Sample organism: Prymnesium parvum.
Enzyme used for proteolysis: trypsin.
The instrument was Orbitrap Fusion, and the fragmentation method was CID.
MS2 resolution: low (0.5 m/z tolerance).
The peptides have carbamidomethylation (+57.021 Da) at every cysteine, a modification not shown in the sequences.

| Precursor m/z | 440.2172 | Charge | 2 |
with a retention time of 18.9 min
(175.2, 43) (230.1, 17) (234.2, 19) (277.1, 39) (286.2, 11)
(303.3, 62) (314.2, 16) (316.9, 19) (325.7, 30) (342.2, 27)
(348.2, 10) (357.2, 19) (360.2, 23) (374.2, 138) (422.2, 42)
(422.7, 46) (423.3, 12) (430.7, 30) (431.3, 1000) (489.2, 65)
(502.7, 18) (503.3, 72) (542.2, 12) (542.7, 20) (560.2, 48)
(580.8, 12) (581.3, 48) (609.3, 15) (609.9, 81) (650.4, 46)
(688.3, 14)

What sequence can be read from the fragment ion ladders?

In neutral form, the 2+ precursor at m/z 440.2172 has a mass of 878.420 Da.

Reading the y ions from the C-terminus, with water plus a proton (19.018) as the start:
y1 175.2: +156.2 = R
y2 303.3: +128.1 = K/Q
y3 374.2: +70.9 = A
y4 503.3: +129.1 = E
y5 650.4: +147.1 = F
Subtract the last y ion from the whole peptide (MH+): 229.0 = a gap that fits D + N, or K/Q + T (order open)

Reading, N- to C-terminus: [229.0]FEA(K/Q)R (unresolved stretches are given as masses).

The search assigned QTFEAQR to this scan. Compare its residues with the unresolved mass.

- QT: calculated 229.106, observed 229.0
Whole peptide: calculated 878.425 Da, measured 878.420.

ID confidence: very high
Peak identities:
175.2  y(1)
303.3  y(2)
325.7  y(5)^2+
360.2  b(3)-17
374.2  y(3)
431.3  precursor-18^2+
489.2  b(4)-17
503.3  y(4)
560.2  b(5)-17
650.4  y(5)